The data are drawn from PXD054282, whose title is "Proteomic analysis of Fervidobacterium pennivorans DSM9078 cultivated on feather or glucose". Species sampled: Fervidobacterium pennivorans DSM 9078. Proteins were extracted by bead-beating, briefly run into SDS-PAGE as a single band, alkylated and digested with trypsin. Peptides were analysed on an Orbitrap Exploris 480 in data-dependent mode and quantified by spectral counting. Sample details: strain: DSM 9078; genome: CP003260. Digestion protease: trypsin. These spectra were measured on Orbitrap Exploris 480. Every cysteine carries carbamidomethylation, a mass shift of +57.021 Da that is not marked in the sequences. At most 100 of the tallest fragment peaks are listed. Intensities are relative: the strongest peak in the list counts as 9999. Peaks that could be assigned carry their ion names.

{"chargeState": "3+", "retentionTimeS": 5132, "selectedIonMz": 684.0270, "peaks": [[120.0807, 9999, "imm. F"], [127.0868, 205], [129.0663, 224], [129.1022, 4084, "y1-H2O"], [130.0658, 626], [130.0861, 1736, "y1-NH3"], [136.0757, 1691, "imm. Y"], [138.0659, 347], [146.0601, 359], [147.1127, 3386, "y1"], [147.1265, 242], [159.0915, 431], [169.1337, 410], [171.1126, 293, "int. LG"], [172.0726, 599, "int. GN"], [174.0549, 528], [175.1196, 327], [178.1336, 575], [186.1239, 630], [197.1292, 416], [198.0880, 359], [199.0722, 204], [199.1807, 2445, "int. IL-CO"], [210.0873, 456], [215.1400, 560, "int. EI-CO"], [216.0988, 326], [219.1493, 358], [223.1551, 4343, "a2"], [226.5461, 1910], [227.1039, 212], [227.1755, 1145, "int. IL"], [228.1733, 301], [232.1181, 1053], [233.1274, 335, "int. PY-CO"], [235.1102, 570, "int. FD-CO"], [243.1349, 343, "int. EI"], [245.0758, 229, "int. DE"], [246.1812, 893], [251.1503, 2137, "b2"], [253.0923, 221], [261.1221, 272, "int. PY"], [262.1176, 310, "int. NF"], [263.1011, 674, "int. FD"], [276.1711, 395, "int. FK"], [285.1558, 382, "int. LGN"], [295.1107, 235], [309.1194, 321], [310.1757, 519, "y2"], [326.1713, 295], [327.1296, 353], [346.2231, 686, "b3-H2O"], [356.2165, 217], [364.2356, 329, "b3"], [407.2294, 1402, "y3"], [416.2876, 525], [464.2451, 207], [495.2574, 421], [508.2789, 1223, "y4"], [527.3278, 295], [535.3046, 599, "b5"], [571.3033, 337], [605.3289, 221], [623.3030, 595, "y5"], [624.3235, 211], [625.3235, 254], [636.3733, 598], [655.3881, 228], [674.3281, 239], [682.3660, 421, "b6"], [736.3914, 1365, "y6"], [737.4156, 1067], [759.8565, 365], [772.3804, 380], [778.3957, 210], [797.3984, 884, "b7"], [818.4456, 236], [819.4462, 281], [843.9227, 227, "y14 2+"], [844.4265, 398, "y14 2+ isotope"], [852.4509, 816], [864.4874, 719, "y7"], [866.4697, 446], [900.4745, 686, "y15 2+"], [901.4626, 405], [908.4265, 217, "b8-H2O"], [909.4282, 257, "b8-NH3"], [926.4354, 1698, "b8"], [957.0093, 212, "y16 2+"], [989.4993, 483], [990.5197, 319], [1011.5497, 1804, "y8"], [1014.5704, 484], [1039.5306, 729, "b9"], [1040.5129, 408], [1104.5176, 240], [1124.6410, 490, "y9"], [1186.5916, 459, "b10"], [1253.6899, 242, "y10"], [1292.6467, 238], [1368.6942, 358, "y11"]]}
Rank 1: HILGNFDEIFKIDTPYK (prob. 0.99)
Modifications: none
Error: +1.0 ppm
Bonds covered: 15 of 16
Neutral mass: 2049.059 Da